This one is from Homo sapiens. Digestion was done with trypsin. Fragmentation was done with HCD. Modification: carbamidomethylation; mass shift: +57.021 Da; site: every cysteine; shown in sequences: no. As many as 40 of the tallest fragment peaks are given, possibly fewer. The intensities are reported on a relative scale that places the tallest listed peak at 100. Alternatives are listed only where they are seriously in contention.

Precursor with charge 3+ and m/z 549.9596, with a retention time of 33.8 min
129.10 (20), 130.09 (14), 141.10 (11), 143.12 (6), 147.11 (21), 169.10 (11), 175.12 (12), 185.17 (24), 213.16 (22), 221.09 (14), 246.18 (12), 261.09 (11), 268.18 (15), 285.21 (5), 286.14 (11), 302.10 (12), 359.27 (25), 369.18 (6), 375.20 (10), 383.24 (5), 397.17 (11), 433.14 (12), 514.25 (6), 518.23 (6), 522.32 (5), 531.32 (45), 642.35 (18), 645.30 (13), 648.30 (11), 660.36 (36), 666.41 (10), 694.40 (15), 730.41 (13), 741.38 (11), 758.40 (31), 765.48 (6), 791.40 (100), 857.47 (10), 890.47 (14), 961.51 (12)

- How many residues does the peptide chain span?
  Peptide length = 15 residues.

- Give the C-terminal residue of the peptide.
  Lysine (K)

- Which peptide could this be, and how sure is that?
  KRPASM[Oxidation]AVMEGDLVK
Assignment confidence: firm

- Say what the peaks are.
  y1 (147.11), y2 (246.18), y3 (359.27), y5 (531.32), y6 (660.36), y7 (791.40), y8 (890.47), y9 (961.51), b2 (285.21), b7 (758.40), b8 (857.47), y1-H2O (129.10), y1-NH3 (130.09), y6-H2O (642.35), b2-NH3 (268.18), b5-H2O (522.32), b7-CH4SO (694.40), b7-NH3 (741.38), a7 (730.41), internal PA-CO (141.10), internal PA (169.10), internal LV-CO (185.17), internal LV (213.16), internal ME (261.09), internal GDL (286.14), internal EGD (302.10), internal MEGD (433.14)

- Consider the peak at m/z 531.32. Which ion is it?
  m/z 531.32 is identified as y5, representing the last 5 residues (GDLVK), charge 1+.

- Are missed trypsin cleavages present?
  No cut occurred after K1, so the count is 1.

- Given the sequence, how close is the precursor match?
  Calculated m/z 549.9567 implies an error of +5.2 ppm.

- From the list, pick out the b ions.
  b2, b7 and b8.